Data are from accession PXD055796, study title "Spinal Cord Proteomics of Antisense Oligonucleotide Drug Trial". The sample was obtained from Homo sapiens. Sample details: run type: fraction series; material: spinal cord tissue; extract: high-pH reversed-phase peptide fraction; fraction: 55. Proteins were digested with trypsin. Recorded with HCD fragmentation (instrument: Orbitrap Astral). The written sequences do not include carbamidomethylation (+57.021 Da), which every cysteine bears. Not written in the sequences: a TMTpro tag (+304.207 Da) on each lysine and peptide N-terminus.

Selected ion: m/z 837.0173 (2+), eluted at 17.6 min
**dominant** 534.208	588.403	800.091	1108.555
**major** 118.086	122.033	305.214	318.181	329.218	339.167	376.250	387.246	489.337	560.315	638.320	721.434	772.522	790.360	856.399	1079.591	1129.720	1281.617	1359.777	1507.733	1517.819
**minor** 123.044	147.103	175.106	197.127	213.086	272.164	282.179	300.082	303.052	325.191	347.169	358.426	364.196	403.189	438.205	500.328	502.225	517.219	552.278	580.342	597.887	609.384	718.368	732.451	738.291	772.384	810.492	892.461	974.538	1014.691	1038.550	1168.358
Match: ALVIAPLFGIAQGV
Assignment confidence: 99%
Modifications: only the fixed ones
Matched intensity: 21%
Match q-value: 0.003
Protein: Mitochondrial glutamate carrier 2 (SLC25A18, Q9H1K4)
Taxon: Homo sapiens
Neutral mass: 1672.020 Da
Peak annotations: 118.086 = y1+, 175.106 = y2+, 376.250 = b1+, 489.337 = b2+, 588.403 = b3+, 772.522 = b5+, 1129.720 = b8+, 305.214 = whole tag